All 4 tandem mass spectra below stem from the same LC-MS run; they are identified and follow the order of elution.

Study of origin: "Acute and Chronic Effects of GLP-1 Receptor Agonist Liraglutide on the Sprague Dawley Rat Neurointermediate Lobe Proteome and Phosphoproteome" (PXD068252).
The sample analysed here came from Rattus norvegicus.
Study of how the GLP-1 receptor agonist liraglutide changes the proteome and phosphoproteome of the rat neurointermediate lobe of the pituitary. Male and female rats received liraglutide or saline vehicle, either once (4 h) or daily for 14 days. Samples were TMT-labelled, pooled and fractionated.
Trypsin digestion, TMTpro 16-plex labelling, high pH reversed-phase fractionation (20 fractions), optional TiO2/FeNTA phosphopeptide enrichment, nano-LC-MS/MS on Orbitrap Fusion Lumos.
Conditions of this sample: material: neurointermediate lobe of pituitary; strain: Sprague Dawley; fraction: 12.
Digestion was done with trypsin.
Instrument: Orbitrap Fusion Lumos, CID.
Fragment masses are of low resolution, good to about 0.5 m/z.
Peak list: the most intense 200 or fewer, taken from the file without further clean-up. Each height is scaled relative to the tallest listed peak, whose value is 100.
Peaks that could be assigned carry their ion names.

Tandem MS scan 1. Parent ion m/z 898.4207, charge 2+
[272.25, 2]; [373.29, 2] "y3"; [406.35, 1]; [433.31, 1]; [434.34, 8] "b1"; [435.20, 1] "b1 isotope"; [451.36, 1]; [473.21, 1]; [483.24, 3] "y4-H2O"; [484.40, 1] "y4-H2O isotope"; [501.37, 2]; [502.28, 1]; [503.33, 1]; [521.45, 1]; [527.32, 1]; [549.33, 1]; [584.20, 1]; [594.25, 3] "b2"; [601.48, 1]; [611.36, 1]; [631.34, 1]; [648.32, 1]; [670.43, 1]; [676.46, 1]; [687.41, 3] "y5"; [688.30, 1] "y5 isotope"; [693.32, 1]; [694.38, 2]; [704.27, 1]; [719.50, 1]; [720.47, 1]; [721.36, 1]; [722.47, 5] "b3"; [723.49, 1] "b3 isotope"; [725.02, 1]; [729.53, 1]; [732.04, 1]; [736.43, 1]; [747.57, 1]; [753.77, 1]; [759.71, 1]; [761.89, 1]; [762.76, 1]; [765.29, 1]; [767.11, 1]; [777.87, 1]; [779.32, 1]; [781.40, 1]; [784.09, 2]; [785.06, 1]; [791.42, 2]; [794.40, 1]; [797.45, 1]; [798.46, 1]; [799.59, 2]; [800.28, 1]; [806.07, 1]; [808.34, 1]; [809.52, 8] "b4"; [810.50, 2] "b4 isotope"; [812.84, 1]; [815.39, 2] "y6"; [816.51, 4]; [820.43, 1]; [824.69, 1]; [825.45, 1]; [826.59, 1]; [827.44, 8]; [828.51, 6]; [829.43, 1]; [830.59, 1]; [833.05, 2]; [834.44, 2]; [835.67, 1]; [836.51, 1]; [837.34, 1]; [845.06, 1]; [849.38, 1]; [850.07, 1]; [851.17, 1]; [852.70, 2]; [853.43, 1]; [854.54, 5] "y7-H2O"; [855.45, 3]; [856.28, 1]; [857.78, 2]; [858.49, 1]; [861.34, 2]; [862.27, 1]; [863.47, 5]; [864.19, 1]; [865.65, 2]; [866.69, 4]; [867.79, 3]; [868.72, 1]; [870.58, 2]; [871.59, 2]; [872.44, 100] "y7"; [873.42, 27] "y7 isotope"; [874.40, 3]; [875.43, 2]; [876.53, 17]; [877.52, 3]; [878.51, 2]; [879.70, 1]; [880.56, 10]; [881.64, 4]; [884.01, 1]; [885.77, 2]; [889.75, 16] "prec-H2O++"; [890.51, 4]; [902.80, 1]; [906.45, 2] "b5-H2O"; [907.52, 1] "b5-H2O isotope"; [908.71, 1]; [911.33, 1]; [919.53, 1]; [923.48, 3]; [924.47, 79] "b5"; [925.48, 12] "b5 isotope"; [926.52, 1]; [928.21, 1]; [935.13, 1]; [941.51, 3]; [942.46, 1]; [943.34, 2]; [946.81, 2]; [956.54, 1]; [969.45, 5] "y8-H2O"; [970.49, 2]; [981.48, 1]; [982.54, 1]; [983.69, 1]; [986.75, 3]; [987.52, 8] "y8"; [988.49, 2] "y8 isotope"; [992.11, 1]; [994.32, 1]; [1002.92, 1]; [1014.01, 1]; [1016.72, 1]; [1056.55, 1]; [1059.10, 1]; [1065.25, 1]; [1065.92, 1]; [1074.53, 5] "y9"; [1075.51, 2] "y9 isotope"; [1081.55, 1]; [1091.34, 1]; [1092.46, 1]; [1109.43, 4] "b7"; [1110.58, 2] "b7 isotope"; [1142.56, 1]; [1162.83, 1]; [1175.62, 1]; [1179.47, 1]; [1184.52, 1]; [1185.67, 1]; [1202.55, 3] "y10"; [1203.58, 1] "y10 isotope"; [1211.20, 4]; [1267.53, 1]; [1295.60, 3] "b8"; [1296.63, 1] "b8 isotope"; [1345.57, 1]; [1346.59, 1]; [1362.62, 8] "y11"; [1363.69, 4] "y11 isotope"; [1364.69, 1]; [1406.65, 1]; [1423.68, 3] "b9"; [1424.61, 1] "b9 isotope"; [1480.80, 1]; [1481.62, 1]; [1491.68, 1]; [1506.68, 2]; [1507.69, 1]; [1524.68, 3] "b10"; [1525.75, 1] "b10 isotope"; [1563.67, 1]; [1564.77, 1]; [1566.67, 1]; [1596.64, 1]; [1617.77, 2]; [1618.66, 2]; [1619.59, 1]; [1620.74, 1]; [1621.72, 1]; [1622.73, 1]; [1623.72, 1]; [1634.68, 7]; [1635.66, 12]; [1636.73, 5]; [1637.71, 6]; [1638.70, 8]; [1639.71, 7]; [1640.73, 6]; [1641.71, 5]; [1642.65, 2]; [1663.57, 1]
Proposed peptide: [+304.2071]-EC[+57.0215]QSN[+0.9840]GQWQTPR
ID confidence: 99%
Lower-ranked matches: -

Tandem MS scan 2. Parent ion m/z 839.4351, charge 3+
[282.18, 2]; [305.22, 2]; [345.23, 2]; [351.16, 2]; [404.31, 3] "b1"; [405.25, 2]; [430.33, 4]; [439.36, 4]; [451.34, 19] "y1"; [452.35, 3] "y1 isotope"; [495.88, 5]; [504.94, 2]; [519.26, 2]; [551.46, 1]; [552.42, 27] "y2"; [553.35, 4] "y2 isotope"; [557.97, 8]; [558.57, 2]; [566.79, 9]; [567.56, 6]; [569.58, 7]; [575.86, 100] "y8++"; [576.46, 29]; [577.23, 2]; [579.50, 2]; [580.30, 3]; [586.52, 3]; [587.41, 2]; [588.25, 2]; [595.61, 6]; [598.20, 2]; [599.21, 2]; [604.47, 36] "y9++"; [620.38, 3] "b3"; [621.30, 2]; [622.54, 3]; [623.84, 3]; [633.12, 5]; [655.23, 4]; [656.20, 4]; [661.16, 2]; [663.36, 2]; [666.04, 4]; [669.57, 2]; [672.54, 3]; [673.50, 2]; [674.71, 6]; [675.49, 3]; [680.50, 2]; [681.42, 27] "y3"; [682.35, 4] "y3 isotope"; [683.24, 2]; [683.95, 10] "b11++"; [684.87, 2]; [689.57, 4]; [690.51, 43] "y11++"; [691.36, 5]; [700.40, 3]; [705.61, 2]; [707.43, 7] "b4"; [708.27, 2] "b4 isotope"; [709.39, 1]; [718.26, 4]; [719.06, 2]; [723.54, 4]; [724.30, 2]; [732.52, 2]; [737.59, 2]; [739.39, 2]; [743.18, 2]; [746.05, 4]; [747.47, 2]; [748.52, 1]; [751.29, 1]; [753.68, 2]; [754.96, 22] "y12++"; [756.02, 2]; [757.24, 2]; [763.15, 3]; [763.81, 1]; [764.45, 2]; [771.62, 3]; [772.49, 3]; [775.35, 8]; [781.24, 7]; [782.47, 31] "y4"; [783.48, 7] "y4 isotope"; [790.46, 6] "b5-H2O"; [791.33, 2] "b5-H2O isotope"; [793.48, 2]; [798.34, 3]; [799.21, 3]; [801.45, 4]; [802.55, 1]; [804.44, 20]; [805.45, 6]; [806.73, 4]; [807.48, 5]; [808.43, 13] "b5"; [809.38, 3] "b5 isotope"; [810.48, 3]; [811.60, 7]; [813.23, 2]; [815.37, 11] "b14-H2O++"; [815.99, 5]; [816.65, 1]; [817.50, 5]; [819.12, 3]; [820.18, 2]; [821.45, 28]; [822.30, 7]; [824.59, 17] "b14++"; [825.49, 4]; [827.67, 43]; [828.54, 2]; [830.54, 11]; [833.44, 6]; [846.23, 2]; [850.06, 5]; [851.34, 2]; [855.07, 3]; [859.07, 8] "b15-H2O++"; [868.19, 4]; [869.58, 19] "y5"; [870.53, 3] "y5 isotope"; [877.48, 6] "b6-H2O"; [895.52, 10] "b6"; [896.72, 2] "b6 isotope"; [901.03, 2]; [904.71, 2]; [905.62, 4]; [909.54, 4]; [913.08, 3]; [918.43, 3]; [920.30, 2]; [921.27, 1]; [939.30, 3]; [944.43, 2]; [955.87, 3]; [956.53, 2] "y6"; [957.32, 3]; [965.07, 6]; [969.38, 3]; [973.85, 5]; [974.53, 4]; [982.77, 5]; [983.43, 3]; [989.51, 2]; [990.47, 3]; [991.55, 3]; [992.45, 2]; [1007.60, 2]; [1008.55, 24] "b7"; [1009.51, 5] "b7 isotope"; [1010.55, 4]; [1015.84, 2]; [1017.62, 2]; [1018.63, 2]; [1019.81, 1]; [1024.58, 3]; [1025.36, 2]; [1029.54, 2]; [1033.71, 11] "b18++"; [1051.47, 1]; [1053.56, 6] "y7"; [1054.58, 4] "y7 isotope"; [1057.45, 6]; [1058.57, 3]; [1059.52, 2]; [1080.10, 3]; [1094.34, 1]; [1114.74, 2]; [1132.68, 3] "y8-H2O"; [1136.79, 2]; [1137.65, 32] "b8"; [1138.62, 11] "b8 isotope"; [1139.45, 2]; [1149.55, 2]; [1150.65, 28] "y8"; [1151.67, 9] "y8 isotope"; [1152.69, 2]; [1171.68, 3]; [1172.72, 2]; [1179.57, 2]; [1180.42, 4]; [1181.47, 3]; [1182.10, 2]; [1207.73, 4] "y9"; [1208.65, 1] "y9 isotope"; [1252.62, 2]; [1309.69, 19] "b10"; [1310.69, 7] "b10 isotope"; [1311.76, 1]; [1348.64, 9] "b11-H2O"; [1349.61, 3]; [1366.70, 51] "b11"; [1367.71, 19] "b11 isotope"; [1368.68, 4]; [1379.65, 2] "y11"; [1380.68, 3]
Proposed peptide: [+304.2071]-VDTSTSLEN[+0.9840]GGPPSSTETK[+304.2071]
ID confidence: 95%
Lower-ranked matches: -

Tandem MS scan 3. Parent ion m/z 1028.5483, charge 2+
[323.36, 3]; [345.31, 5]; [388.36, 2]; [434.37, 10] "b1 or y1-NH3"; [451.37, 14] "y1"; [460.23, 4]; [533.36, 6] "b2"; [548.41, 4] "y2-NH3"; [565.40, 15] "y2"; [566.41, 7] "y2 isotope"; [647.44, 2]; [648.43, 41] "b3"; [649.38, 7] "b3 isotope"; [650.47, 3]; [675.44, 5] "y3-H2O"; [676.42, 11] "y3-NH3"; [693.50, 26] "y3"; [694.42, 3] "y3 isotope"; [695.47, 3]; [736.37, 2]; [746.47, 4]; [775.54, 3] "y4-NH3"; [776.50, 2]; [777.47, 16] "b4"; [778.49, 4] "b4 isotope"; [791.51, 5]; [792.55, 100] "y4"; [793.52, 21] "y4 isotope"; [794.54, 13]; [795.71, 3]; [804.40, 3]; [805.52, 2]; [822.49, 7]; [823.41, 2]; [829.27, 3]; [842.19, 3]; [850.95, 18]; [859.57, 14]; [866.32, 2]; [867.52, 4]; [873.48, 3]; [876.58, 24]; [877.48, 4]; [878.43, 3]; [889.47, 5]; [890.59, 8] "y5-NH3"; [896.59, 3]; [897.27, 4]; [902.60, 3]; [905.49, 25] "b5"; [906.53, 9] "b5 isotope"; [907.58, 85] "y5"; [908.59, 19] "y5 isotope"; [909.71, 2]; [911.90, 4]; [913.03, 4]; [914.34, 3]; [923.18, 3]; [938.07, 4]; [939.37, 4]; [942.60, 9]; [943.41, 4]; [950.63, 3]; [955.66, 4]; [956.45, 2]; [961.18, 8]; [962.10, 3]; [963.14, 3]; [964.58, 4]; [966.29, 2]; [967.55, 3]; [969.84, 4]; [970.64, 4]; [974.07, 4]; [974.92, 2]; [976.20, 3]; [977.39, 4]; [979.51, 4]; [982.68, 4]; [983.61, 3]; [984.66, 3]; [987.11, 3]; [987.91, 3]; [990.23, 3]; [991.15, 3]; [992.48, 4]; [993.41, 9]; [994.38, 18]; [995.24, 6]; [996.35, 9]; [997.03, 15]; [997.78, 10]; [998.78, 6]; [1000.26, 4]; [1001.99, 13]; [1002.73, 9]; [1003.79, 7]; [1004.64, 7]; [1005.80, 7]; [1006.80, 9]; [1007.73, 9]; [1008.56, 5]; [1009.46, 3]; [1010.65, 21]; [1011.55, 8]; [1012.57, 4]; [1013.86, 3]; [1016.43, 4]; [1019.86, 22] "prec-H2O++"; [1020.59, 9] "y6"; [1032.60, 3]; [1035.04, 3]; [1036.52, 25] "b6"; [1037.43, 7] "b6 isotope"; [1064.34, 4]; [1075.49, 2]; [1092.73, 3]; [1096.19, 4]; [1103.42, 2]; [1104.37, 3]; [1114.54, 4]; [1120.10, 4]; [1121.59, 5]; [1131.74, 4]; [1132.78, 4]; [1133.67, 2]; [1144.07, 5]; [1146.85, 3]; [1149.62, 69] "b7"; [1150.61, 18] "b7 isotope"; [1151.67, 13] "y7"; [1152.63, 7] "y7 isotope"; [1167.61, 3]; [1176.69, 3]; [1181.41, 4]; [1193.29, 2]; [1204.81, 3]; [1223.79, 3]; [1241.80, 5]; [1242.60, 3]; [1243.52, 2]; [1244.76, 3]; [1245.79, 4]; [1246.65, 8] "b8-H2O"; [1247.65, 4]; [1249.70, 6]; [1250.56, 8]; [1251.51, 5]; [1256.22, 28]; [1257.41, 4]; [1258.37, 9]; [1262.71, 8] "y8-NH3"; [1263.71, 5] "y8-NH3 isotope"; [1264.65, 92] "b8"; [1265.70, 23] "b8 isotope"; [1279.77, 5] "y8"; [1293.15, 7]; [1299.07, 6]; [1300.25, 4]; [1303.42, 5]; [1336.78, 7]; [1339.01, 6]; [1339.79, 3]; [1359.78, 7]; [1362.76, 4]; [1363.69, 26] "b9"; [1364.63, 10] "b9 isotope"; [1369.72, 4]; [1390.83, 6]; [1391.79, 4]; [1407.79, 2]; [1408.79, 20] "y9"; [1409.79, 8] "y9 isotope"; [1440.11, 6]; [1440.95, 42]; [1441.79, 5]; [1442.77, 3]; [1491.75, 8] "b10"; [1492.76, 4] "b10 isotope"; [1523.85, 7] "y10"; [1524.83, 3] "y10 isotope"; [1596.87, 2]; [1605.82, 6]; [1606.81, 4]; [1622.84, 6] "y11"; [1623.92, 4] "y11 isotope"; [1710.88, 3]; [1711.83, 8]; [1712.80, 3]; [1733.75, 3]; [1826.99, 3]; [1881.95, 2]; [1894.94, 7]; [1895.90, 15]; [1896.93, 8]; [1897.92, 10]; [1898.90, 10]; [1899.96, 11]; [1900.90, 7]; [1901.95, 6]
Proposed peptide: [+304.2071]-EVDEQMLN[+0.9840]VQNK[+304.2071]
ID confidence: 99%
Lower-ranked matches: -

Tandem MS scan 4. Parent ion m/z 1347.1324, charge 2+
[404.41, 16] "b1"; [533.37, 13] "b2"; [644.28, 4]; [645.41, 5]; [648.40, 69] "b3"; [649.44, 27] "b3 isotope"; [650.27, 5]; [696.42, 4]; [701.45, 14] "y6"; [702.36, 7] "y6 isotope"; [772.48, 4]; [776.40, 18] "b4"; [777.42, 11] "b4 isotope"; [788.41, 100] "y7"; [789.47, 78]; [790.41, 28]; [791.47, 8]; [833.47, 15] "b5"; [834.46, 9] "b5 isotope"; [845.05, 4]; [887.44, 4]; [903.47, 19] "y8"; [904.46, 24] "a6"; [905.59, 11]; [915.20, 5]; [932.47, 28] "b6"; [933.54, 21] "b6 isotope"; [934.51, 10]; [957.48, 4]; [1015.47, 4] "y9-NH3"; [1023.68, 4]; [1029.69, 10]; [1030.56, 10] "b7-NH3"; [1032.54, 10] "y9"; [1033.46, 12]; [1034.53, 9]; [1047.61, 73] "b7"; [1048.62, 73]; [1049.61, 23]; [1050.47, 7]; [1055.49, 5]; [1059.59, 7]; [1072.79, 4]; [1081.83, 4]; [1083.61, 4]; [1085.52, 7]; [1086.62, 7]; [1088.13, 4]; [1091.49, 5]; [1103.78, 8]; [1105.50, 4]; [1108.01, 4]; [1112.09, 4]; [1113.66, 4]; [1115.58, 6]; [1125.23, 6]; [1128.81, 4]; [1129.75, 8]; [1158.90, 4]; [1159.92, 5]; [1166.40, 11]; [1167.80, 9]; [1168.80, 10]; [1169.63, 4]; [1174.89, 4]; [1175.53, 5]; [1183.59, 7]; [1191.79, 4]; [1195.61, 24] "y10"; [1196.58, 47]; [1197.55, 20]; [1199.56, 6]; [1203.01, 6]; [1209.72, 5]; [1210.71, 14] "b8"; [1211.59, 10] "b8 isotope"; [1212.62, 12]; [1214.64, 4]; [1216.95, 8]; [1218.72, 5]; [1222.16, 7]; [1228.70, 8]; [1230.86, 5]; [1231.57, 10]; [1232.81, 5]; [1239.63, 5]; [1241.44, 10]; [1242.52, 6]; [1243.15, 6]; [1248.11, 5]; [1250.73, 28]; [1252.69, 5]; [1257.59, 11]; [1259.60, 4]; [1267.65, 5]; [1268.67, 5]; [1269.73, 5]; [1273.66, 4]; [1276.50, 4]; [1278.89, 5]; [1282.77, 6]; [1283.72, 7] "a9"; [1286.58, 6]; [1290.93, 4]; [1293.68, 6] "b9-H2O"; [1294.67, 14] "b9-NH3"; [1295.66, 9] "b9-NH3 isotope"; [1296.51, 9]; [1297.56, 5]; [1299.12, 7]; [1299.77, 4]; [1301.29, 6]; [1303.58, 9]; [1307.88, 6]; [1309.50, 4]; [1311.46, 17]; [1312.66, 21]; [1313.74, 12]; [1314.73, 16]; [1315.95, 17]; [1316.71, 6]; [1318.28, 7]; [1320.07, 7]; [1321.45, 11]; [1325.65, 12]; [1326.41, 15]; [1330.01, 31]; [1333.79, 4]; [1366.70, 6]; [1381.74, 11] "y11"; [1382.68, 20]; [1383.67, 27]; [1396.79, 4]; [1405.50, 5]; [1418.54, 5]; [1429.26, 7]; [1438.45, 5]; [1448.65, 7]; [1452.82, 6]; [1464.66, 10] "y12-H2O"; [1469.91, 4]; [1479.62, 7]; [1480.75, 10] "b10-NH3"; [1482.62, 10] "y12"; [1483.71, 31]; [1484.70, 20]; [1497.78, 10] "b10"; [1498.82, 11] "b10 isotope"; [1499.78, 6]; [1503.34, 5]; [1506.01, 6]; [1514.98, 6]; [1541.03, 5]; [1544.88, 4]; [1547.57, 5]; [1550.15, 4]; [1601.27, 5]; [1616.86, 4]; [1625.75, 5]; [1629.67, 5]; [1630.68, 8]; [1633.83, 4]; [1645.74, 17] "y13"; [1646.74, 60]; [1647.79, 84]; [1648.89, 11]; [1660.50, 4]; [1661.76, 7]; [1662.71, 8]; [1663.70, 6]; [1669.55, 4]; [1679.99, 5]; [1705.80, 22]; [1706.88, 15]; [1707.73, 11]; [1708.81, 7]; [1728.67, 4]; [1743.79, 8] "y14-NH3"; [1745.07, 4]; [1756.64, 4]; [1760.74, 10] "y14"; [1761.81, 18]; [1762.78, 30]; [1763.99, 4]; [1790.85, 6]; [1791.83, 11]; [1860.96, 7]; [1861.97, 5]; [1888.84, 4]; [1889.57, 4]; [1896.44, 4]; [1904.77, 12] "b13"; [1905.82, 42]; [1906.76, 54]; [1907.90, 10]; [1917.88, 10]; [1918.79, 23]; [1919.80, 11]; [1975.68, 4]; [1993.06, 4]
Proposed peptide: [+304.2071]-VEDQGVDYTWYEDSGPFPQR at M+1
ID confidence: 98%
Lower-ranked matches: -